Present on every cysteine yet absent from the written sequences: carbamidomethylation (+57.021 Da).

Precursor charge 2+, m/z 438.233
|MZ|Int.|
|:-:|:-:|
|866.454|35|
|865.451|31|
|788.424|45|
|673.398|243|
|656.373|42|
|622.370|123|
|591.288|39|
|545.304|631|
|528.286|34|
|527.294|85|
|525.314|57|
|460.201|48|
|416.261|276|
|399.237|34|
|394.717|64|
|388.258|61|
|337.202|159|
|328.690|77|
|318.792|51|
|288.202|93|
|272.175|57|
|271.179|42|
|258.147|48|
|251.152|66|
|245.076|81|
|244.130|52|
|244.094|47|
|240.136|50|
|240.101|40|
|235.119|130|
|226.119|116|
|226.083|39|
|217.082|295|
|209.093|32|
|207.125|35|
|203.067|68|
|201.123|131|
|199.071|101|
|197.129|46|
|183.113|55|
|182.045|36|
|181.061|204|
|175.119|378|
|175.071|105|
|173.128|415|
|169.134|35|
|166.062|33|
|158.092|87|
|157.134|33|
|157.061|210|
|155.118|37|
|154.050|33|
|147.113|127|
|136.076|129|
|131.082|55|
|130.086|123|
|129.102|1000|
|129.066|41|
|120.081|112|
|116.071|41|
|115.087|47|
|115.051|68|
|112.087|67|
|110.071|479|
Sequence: SDKEQLR
Conf.: 99%
Close rivals: -
Mods: none
Formula: C35H62N12O14
Monoisotopic mass: 874.4508 Da
Intensity explained: 33%
Cleavages seen: 6 of 6
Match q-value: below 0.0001
Stretches of unproven order: none
Annotation:
545.304 → y4
175.119 → y1
416.261 → y3
673.398 → y5
337.202 → y5++
175.071 → a2
288.202 → y2
158.092 → y1-NH3
527.294 → y4-H2O
328.690 → y5-NH3++
203.067 → b2
112.087 → immonium R-NH3
394.717 → y6++
460.201 → b4
788.424 → y6
271.179 → y2-NH3
656.373 → y5-NH3
399.237 → y3-NH3

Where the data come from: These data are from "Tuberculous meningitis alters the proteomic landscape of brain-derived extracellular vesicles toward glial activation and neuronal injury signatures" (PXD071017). The sample comes from Oryctolagus cuniculus. Conditions of this sample: material: brain-derived extracellular vesicles. Peptides were produced with trypsin as the protease. Instrument of acquisition: Orbitrap Exploris 240.